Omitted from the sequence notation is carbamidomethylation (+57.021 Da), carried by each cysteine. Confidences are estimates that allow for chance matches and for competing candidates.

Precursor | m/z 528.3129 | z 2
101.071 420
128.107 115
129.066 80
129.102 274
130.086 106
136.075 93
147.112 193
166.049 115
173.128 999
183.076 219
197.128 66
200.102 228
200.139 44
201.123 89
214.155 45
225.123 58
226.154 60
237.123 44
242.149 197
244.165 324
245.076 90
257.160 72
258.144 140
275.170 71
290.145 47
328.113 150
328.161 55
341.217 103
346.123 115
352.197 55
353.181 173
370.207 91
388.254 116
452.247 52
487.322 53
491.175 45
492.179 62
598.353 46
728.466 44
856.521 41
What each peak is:
- y1, 147.112
- y2, 275.170
- y3, 388.254
- y4, 487.322
- y4++, 244.165
- y6, 728.466
- y7, 856.521
- b2, 200.102
- b3, 328.161
- y1-H2O, 129.102
- y1-NH3, 130.086
- y2-H2O, 257.160
- y2-NH3, 258.144
- y5-NH3, 598.353
- b2-NH3, 183.076
- IQV internal, 341.217
- QQI internal, 370.207
- immonium Q, 101.071
ID: AQQIQVLQK (prob. 99%)
Calculated monoisotopic mass: 1054.6135 Da
Error: -2.1 ppm
Matched intensity: 48%
Bond coverage: 6 of 8
From protein: Fibrinogen alpha chain (Fga, P06399)
Position in protein: 150-158
Order not shown by the fragments: A1-Q2, I4-Q5

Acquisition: Taxon: Rattus norvegicus. Protein cleavage by trypsin.